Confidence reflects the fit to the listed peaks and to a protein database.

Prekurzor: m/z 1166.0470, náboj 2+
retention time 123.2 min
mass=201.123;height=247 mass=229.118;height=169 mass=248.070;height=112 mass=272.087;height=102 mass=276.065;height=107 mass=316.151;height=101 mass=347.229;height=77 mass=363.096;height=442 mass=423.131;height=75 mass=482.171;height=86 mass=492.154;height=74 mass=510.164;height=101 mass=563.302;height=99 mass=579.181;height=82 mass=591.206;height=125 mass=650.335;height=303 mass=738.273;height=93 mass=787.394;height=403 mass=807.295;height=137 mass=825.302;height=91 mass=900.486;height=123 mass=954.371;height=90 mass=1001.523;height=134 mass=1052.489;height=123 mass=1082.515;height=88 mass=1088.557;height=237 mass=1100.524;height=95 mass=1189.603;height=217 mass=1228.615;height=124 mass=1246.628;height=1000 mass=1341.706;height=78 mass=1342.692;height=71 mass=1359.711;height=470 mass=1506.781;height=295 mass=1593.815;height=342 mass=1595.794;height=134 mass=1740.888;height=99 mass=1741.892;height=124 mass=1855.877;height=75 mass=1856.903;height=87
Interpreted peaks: 347.229 -> y3 | 563.302 -> y5 | 650.335 -> y6 | 787.394 -> y7 | 900.486 -> y8 | 1001.523 -> y9 | 1088.557 -> y10 | 1189.603 -> y11 | 1246.628 -> y12 | 1359.711 -> y13 | 1506.781 -> y14 | 1593.815 -> y15 | 1740.888 -> y16 | 229.118 -> b2 | 316.151 -> b3 | 591.206 -> b5 | 738.273 -> b6 | 825.302 -> b7 | 1228.615 -> y12-H2O | 1341.706 -> y13-H2O | 1342.692 -> y13-NH3 | 807.295 -> b7-H2O | 954.371 -> b8-H2O | 201.123 -> a2 | 248.070 -> internal SC[+57.0215] | 276.065 -> internal C[+57.0215]D | 363.096 -> internal SC[+57.0215]D | 423.131 -> internal C[+57.0215]DF | 510.164 -> internal SC[+57.0215]DF | 1741.892 -> y16 iso1
Peptide call: DISC[+57.0215]DFSFLGTSTLHSSETVK, 0.99
Precursor mass error: +2.5 ppm
Matched intensity: 87%
Bond coverage: 15 of 20
Protein: Large ribosomal subunit protein bL31B (rpmE2, Q6MRL0)
Residues: 16-36
Taxon: Bdellovibrio bacteriovorus
Precursor neutral mass: 2330.079 Da
Order not fixed by the main ion series: D1-I2, C4-D5, S17-E18, T19-K21

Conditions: Sample conditions: organism: Bdellovibrio bacteriovorus; material: cells; extract: whole cell extract; method: Q Exactive, HCD, 120 min gradient. Cleaved with trypsin. The method of fragmentation was HCD.